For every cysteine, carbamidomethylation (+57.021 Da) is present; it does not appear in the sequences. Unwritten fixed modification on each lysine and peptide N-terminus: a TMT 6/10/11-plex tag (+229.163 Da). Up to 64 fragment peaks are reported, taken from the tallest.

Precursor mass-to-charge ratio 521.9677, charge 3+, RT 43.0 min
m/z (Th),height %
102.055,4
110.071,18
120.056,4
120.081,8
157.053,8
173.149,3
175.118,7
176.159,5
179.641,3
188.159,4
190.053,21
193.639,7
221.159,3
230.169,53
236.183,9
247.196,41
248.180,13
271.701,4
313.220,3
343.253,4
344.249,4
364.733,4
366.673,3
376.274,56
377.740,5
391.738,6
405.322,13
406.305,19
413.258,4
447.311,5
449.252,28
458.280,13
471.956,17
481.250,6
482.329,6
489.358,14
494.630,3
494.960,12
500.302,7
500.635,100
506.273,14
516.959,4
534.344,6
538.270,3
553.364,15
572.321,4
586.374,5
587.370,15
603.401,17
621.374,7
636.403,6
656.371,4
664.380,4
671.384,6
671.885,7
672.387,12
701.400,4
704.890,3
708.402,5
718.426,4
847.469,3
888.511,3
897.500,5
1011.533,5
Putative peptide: RLAM[Oxidation]EN[Deamidated]NIK - almost certain, 99%
Calculated mass: 1562.8856 Da; Precursor mass error: -2.8 ppm; Bonds covered: 6 of 8; Protein match: Lipoamide acyltransferase component of branched-chain alpha-keto acid dehydrogenase complex, mitochondrial (Dbt, P53395); Location: 179-187; Species: Mus musculus; Measured neutral mass: 1562.881 Da; Order not fixed by the main ion series: L2-M4
Peak annotations: 102.055 = immonium E, 193.639 = b1^2, 230.169 = tag ion, 376.274 = y1, 481.250 = b6^2, 482.329 = b2-NH3, 489.358 = y2, 500.635 = precursor-CH4SO^3, 538.270 = b7^2, 553.364 = b3-NH3, 586.374 = y3-NH3, 603.401 = y3, 701.400 = y4-NH3, 718.426 = y4, 847.469 = y5, 897.500 = b6-CH4SO, 1011.533 = b7-CH4SO

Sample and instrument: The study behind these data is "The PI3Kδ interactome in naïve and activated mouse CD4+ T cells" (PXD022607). Taxonomy: Mus musculus. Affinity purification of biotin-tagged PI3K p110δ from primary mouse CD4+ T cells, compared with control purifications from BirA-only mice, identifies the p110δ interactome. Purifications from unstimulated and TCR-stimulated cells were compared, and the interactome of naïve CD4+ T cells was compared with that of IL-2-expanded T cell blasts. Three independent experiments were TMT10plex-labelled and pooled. The sample: material: CD4+ T cell blasts; extract: streptavidin affinity purification; mixed: p110δ-AviTag vs control pull-down, unstimulated vs TCR-stimulated. Enzyme used for proteolysis: trypsin. Spectra were recorded on Q Exactive Plus using HCD fragmentation.